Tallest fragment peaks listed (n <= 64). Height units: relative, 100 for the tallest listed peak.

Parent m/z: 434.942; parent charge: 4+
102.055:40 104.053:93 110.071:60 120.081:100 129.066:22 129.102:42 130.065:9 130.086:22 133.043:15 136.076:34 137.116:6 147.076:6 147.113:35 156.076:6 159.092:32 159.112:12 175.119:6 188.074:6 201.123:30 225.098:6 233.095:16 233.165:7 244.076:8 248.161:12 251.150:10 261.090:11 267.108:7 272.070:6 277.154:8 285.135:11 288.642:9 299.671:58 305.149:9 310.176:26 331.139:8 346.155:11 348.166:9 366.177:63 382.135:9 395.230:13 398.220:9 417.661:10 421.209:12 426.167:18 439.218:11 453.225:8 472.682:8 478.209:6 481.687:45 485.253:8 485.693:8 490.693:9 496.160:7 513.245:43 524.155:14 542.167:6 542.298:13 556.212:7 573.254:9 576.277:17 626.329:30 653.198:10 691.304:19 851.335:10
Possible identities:
- DLHFLMEC(+57.02)N(+0.98)HEYK (almost certain)
Modifications: carbamidomethylation on C8 and deamidation on N9
Formula: C76H109N19O24S2
Theoretical neutral mass: 1735.7334 Da
Explained intensity: 74%
Bond coverage: 10 of 12
Source protein: Sorting nexin-9 (SNX9, Q9Y5X1)
Location: 485-497
Organism: Homo sapiens
Neutral mass: 1735.739 Da
Order taken from the database: D1-H3
Peak annotations:
mz,ion
102.06,Imm-E
104.05,Imm-M
110.07,Imm-H
120.08,Imm-F
129.10,y1-H2O
130.09,y1-NH3
133.04,Imm-C(cam)
136.08,Imm-Y
147.08,y2-NH3++
147.11,y1
201.12,a2
233.10,int ME-CO
251.15,int LH
261.09,int ME
267.11,int HE
285.14,int HF
288.64,y4++
310.18,y2
346.16,y5++
348.17,b3-H2O
366.18,b3
382.14,int N(+0.98)HE
398.22,int LHF
417.66,y6-NH3++
421.21,y3-H2O
426.17,y6++
439.22,y3
481.69,y7-H2O++
485.25,a4
490.69,y7++
513.25,b4
542.17,int EC(+57.02)N(+0.98)H
556.21,y8++
576.28,y4
626.33,b5
691.30,y5
851.34,y6

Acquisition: In terms of species, the sample is from Homo sapiens. Conditions of this sample: material: prostate tissue (FFPE radical prostatectomy); extract: whole cell protein extract, SAX fractionated; method: Super-SILAC spike-in reference, Q Exactive. Digestion protease: trypsin. Dissociation method: HCD.